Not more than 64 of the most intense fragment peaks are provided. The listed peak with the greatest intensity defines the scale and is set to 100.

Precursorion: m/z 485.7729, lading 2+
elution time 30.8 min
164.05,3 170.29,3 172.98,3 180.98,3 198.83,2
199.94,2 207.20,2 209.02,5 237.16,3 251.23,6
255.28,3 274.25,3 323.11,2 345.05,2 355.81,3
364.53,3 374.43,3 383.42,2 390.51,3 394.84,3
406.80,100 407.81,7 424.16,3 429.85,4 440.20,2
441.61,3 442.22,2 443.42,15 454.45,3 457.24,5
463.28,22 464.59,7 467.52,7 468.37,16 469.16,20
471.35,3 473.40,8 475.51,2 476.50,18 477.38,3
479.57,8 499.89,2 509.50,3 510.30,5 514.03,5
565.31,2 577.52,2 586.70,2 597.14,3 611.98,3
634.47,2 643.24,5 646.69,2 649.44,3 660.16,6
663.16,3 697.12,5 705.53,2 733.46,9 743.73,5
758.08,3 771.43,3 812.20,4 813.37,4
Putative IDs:
* SAPELQAVR (95%)
Modified residues: none | Calculated mass: 969.5243 Da | Mass error: +7.1 ppm | Share of listed intensity explained: 31% | Bond coverage: 2 of 8 | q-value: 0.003 | From protein: Coatomer subunit epsilon (COPE, O14579) | Organism: Homo sapiens | Neutral mass: 969.531 Da | Termini: one end was not made by the enzyme | Residues the ladder does not order: S1-A2, P3-Q6, A7-R9
Fragment ions: 345.05 y3, 406.80 y7++, 476.50 precursor-H2O++, 812.20 y7

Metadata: organism=Homo sapiens. Recorded for this sample: strain: RERF-LC-KJ; material: cells; health: lung adenocarcinoma. The proteins had been digested by trypsin. The fragmentation method was CID, and the measurements were made on LTQ Orbitrap. Fragment m/z values are accurate only to about 0.5.